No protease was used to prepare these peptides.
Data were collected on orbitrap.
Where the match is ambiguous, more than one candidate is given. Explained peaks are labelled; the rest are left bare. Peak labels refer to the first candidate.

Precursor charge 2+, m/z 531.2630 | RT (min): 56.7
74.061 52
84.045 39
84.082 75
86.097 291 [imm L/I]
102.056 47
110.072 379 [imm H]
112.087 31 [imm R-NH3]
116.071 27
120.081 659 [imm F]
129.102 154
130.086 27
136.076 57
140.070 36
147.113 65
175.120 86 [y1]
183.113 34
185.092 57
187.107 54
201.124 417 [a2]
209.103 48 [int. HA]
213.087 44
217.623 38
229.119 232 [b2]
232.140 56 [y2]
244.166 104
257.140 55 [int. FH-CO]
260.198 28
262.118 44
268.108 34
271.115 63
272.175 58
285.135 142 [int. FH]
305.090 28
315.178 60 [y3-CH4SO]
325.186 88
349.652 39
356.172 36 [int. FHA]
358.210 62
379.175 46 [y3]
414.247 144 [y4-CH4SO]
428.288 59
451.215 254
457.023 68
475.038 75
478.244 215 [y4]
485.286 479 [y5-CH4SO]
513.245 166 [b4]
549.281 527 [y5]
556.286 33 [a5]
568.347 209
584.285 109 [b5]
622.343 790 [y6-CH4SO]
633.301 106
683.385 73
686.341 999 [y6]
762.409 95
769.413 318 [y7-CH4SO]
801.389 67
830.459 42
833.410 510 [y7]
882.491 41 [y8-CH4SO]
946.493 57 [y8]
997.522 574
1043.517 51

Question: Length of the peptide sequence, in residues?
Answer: Its length is 9 residues.

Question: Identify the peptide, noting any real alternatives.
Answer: DLFHAVM[Oxidation]GR (near certain)

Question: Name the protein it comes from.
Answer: Vacuolar protein sorting-associated protein 52 homolog (VPS52, Q8N1B4), residues 413 to 421.